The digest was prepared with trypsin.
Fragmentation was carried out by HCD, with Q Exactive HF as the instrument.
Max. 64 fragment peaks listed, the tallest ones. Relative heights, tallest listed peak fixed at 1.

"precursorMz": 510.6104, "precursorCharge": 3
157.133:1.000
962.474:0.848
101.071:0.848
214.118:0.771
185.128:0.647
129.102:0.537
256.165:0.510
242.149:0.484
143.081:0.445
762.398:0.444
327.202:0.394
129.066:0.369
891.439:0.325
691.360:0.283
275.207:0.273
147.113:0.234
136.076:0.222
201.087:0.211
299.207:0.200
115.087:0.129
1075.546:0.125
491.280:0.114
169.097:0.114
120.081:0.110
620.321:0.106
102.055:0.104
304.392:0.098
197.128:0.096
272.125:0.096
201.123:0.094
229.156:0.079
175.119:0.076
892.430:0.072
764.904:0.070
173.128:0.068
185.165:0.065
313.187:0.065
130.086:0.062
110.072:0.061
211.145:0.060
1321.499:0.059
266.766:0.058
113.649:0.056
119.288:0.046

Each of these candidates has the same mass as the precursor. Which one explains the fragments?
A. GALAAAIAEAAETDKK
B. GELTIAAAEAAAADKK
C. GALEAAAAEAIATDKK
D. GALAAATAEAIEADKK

Answer A: GALAAAIAEAAETDKK.

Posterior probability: 0.99
Ion assignments: 101.071 is a2; 102.055 is Imm-E; 115.087 is int AA-28; 129.066 is b2; 129.102 is y1-18; 130.086 is y1-17; 143.081 is int AA; 147.113 is y1; 157.133 is int AL-28; 185.128 is int AL; 201.087 is int AE; 214.118 is int AAA; 242.149 is b3; 256.165 is int ALA; 272.125 is int AEA; 275.207 is y2; 313.187 is b4; 327.202 is int ALAA; 491.280 is y4; 620.321 is y5; 691.360 is y6; 762.398 is y7; 891.439 is y8; 962.474 is y9